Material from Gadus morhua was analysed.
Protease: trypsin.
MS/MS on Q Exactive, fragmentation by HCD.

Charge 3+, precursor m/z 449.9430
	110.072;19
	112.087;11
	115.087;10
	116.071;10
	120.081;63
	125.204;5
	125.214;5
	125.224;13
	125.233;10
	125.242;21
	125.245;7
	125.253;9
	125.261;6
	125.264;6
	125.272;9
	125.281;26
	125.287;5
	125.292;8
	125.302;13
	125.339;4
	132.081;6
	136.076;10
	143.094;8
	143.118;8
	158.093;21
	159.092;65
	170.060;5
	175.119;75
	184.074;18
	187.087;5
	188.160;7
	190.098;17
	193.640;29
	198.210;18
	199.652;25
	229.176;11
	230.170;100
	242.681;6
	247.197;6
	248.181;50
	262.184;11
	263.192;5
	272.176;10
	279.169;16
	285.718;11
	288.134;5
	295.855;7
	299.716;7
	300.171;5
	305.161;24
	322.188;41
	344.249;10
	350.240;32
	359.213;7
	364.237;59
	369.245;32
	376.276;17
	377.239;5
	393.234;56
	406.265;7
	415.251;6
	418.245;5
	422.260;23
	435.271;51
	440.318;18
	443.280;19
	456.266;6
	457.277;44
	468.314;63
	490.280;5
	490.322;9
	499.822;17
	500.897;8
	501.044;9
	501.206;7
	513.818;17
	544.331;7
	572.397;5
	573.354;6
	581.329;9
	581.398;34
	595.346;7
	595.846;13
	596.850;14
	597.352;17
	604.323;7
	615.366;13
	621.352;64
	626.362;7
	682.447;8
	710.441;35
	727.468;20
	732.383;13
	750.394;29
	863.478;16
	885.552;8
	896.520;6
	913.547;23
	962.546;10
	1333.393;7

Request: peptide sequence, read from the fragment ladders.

The precursor ion at m/z 449.9430 carries charge 3+, so its neutral mass is 1346.807 Da.

y ladder, read from the C-terminal end, beginning with water plus a proton (19.018):
y1 175.119: +156.101 = R
y2 322.188: +147.069 = F
y3 435.271: +113.083 = L/I
y4 621.352: +186.081 = W
y5 750.394: +129.042 = E
y6 863.478: +113.084 = L/I
y7 962.546: +99.068 = V
Difference between MH+ and the last y ion: 385.27 = R with the terminal +229.16

b series (read from the N-terminus; start 1.007, a proton):
b ion 727.468: +726.461 = residues left unassigned
b ion 913.547: +186.079 = W
From the last b ion to the whole peptide (MH+ - H2O): 416.26 = residues left unassigned

The peptide comes out as (+229.16)-RVLEWIFR, calculated mass 1346.803 Da. Telling L from I takes more than these masses.

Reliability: confident, 99%
Matched peaks:
whole tag: 230.170
y1: 175.119
imm. W: 159.092
y4: 621.352
imm. F: 120.081
b2-NH3: 468.314
b4^2+: 364.237
y3: 435.271
b5^2+: 457.277
y2: 322.188
b4-NH3: 710.441
b3-NH3: 581.398
y5: 750.394
b1^2+: 193.640
y2-NH3: 305.161
b5: 913.547
y1-NH3: 158.093
b4: 727.468
b6^2+: 513.818
y6: 863.478
y5-H2O: 732.383
imm. R-NH3: 112.087
int. WI-CO: 272.176
y7: 962.546
a5: 885.552
y4-NH3: 604.323
b3^2+: 299.716
b5-NH3: 896.520
y3-NH3: 418.245
int. WI: 300.171